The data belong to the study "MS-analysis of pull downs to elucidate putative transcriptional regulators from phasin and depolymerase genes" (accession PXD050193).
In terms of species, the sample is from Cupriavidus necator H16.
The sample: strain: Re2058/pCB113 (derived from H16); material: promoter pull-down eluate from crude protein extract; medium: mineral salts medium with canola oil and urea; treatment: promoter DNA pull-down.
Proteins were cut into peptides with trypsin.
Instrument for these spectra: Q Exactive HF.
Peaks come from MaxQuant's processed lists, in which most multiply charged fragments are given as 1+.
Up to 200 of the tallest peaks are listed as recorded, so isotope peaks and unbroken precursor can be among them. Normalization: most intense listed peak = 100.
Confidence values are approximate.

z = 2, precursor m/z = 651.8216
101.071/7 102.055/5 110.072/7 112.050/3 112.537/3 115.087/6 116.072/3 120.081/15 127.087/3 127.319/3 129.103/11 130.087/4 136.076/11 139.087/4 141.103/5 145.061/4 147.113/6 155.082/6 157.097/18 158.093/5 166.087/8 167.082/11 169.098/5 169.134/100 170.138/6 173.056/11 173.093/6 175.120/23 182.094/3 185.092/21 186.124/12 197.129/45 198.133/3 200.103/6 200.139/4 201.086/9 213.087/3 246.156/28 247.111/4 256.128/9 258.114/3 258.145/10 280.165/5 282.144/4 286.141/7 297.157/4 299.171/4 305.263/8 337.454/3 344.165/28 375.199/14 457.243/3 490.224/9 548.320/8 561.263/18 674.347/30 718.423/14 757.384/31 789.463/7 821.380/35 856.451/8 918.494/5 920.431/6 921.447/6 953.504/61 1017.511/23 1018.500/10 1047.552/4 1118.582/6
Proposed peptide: DGIPVM[Oxidation]LADEAR 99%
Chemical formula: C54H91N15O20S
Calculated monoisotopic mass: 1301.6286 Da
Intensity explained: 43%
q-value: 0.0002
Taxon: Cupriavidus necator
Peak annotations: y(9)-CH4SO 953.504, y(7) 821.380, y(7)-CH4SO 757.384, y(6) 674.347, internal PVM[Oxidation] 344.165, y(2) 246.156, y(9) 1017.511, y(1) 175.120, y(5) 561.263, y(3) 375.199, b(2) 173.056, a(3) 258.145, y(4) 490.224, y(8)-CH4SO 856.451, b(3) 286.141, y(1)-NH3 158.093, Imm-E 102.055, a(2) 145.061